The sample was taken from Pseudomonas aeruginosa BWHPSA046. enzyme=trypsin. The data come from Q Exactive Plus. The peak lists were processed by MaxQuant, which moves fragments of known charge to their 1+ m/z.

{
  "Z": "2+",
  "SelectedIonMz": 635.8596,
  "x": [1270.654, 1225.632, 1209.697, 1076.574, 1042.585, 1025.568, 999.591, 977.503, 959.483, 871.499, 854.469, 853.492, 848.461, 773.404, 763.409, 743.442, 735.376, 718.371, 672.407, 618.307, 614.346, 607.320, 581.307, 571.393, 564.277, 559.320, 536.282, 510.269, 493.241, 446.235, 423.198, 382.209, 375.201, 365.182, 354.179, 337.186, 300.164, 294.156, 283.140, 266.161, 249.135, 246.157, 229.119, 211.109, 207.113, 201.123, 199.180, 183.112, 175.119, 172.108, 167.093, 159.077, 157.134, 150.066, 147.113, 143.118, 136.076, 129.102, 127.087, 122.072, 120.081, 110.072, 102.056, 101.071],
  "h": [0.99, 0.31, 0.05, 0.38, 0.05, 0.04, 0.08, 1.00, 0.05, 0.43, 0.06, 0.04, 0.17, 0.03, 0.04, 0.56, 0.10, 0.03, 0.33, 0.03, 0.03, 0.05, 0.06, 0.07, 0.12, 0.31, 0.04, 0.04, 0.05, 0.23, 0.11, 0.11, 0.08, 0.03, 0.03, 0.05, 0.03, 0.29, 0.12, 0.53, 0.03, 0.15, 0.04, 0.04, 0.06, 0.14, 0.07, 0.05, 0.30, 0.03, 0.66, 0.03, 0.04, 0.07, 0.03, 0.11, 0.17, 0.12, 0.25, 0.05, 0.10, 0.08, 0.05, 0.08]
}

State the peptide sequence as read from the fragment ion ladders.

The precursor has m/z 635.8596 and charge 2+, which gives a neutral mass of 1269.705 Da.

Starting from water plus a proton (19.018), the y series reads from the C-terminus:
y1 175.119: +156.101 = R
y2 246.157: +71.038 = A
y3 375.201: +129.044 = E
y4 446.235: +71.034 = A
y5 559.320: +113.085 = L/I
y6 672.407: +113.087 = L/I
y7 743.442: +71.035 = A
y8 871.499: +128.057 = Q
y9 1042.585: +171.086 = K(+43.01)
The last y ion falls 228.13 short of MH+, which corresponds to a gap that may be D + L/I, or E + V (this step gives no order)

From a start of one proton (1.007), the b ions read from the N-terminal end:
b2 229.119: +228.112 = a gap that may be D + L/I, or E + V, or M + P (this step gives no order)
b 1025.568: +796.449 = residues not identified by this step
Taking water and the last b ion from MH+ leaves 227.13 = a gap that may be A + R, or L/I + N, or Q + V (this step gives no order)

Sequence with mass gaps: [gap 228.112]K(carb)QALLAEAR. L = Leu or Ile.

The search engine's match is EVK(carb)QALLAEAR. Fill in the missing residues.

228.112 = EV (calculated 228.111)
Peptide mass: 1269.704 Da (calculated).

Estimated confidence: fairly confident, 90%
Ion assignments:
743.442	y7
871.499	y8
672.407	y6
559.320	y5
175.119	y1
446.235	y4
246.157	y2
201.123	a2
382.209	b3-18
375.201	y3
101.071	immonium Q
854.469	y8-17
581.307	b5-18
1042.585	y9
102.056	a1
1025.568	b9
229.119	b2
510.269	b4-18
211.109	b2-18
853.492	y8-18
300.164	b5(2+)